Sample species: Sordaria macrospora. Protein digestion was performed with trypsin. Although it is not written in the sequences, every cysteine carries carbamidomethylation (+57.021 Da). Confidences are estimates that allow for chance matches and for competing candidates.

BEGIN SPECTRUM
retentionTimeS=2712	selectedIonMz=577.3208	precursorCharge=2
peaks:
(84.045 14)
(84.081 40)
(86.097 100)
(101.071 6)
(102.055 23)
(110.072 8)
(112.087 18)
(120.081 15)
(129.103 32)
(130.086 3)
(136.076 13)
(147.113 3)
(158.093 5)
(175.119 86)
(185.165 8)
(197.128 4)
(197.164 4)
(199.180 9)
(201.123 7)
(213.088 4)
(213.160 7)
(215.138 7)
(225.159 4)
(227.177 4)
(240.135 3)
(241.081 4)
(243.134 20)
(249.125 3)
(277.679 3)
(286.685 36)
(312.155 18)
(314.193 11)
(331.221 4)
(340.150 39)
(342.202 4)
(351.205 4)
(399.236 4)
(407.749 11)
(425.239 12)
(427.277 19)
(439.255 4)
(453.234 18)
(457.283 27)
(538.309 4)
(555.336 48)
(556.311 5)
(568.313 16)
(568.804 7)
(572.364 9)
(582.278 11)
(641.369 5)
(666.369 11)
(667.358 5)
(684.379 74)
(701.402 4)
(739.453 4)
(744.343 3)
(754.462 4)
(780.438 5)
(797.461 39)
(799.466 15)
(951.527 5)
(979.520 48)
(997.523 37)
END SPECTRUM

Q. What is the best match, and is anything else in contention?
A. (-17.03)-QEVLEQLRR, high, 99%

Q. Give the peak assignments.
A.
175.119	y1
331.221	y2
572.364	y4
286.685	y4 2+
701.402	y5
351.205	y5 2+
407.749	y6 2+
457.283	y7 2+
241.081	b2
340.150	b3
453.234	b4
582.278	b5
979.520	b8
158.093	y1-NH3
314.193	y2-NH3
427.277	y3-NH3
555.336	y4-NH3
684.379	y5-NH3
342.202	y5-H2O 2+
797.461	y6-NH3
399.236	y6-NH3 2+
84.045	a1
213.088	a2
312.155	a3
425.239	a4
951.527	a8
568.313	precursor-H2O 2+
568.804	precursor-NH3 2+
185.165	int. VL-CO
213.160	int. VL
215.138	int. LE-CO
243.134	int. LE
86.097	imm L/I
101.071	imm Q
102.055	imm E
112.087	imm R-NH3

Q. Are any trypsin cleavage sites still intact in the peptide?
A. The number of missed sites is 1: after R8.

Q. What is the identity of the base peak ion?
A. m/z 86.097 = imm L/I; the immonium ion of leucine or isoleucine.

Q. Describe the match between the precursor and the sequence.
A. The calculated m/z is 577.3198, so the error is +1.7 ppm.

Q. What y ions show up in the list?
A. y1, y2, y4, y5, y6 and y7.